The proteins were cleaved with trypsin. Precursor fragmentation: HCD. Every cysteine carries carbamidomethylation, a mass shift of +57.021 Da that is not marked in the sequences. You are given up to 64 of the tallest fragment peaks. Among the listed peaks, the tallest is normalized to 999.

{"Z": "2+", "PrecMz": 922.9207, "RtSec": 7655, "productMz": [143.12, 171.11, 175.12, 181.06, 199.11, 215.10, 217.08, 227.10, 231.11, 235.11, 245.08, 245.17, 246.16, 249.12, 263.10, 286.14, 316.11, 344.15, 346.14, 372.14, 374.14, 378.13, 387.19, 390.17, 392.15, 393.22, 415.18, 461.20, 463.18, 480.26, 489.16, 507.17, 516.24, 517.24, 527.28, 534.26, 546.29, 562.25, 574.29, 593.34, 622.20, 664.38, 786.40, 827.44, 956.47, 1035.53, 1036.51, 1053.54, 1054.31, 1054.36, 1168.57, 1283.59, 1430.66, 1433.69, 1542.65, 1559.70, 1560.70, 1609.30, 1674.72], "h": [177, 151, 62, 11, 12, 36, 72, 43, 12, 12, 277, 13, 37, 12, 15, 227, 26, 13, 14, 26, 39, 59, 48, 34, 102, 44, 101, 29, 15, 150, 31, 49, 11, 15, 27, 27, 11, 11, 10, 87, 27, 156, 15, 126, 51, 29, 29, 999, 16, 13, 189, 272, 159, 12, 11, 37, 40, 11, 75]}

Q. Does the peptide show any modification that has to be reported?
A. Modifications to report: none.

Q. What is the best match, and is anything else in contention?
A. AVDEFDDPEYALSFAR
Reliability: 0.99
Competing matches: none

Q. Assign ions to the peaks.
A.
175.12  y1
246.16  y2
393.22  y3
480.26  y4
593.34  y5
664.38  y6
827.44  y7
1053.54  y9
527.28  y9(2+)
1168.57  y10
1283.59  y11
1430.66  y12
1559.70  y13
1674.72  y14
171.11  b2
286.14  b3
415.18  b4
562.25  b5
1035.53  y9-H2O
1036.51  y9-NH3
143.12  a2
387.19  a4
534.26  a5
199.11  PE-CO internal
215.10  VD internal
217.08  DE-CO internal
227.10  PE internal
235.11  YA internal
245.08  DE internal
263.10  FD internal
344.15  VDE internal
374.14  DEF-H2O internal
378.13  FDD internal
390.17  PEY internal
392.15  DEF internal
461.20  PEYA internal
507.17  DEFD internal
1560.70  y13 isotope

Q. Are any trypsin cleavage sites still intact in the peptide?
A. It has none.

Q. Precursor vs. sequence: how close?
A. The m/z should be 922.9205 in theory, so the error is +0.2 ppm.

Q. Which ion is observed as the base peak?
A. m/z 1053.54 corresponds to y9, i.e. the last 9 residues (PEYALSFAR), charge 1+.

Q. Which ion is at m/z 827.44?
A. What appears at m/z 827.44 is y7, namely the last 7 residues (YALSFAR), charge 1+.